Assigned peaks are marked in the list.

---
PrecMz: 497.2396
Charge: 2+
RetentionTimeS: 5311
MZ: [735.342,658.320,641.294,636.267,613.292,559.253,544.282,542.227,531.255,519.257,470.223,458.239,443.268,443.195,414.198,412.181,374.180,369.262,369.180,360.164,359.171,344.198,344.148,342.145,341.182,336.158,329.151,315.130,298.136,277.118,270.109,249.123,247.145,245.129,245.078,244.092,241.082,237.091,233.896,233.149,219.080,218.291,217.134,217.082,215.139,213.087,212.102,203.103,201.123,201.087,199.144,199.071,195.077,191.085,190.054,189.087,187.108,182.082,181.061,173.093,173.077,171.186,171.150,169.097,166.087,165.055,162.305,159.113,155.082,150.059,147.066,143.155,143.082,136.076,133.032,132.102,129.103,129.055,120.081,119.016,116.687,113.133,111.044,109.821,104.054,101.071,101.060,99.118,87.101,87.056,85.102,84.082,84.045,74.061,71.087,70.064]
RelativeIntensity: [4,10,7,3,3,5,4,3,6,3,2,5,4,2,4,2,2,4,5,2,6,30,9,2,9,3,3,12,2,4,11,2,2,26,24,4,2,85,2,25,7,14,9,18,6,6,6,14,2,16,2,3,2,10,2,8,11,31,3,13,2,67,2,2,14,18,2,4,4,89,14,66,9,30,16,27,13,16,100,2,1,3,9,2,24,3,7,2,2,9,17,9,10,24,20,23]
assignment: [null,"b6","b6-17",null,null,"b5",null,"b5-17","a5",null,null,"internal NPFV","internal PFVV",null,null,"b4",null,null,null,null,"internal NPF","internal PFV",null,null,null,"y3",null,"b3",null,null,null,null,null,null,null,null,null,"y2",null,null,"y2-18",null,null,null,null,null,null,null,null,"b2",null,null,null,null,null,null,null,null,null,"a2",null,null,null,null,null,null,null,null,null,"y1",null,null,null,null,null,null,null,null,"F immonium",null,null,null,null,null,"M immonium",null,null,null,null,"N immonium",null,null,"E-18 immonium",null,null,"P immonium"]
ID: AENPFVVSM
Assignment confidence: 0.99
Calculated mass: 992.4637 Da | Cleavages seen: 7 of 8 | Precursor neutral mass: 992.465 Da | Order not shown by the fragments: A1-E2

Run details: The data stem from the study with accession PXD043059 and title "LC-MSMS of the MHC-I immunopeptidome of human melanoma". The sample was obtained from Homo sapiens. The sample: extract: MHC class I immunoprecipitated peptides. A protease was not used on the sample before the peptides were measured. Measured on orbitrap.